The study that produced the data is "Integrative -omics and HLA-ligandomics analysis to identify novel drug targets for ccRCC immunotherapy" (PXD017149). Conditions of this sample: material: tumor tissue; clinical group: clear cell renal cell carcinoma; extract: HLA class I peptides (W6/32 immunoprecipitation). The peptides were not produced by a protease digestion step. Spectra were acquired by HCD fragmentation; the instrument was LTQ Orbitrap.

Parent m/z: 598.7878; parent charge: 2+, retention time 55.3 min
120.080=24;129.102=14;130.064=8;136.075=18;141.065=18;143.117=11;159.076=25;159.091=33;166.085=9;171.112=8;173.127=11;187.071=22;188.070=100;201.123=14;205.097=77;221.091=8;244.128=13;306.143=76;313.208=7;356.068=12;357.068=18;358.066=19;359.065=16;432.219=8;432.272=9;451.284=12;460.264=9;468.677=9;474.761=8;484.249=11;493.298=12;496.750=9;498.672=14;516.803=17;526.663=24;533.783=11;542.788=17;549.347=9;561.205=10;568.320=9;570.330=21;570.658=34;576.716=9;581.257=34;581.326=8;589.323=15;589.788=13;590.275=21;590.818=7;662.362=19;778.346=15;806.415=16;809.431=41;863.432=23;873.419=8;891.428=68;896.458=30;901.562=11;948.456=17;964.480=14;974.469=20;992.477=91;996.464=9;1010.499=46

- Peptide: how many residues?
  10 residues.

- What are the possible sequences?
  GENSFRSLTW
Match probability: 0.99

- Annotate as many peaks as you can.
  120.080 [immonium F]; 159.076 [a(2)]; 159.091 [immonium W]; 173.127 [int(SL-CO)]; 187.071 [b(2)]; 201.123 [int(SL)]; 205.097 [y(1)]; 306.143 [y(2)]; 589.788 [prec-H2O^2+]; 590.275 [prec-NH3^2+]; 662.362 [y(5)]; 778.346 [b(7)]; 809.431 [y(6)]; 863.432 [a(8)]; 873.419 [b(8)-H2O]; 891.428 [b(8)]; 896.458 [y(7)]; 964.480 [a(9)]; 974.469 [b(9)-H2O]; 992.477 [b(9)]; 1010.499 [y(8)]

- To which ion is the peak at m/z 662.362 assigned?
  The ion at m/z 662.362 is y(5), corresponding to the last 5 residues (RSLTW), charge 1+.

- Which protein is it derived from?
  Nuclear autoantigen Sp-100 (SP100, P23497), residues 177 to 186.

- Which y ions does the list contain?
  y1, y2, y5, y6, y7 and y8.

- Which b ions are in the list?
  b2, b7, b8 and b9.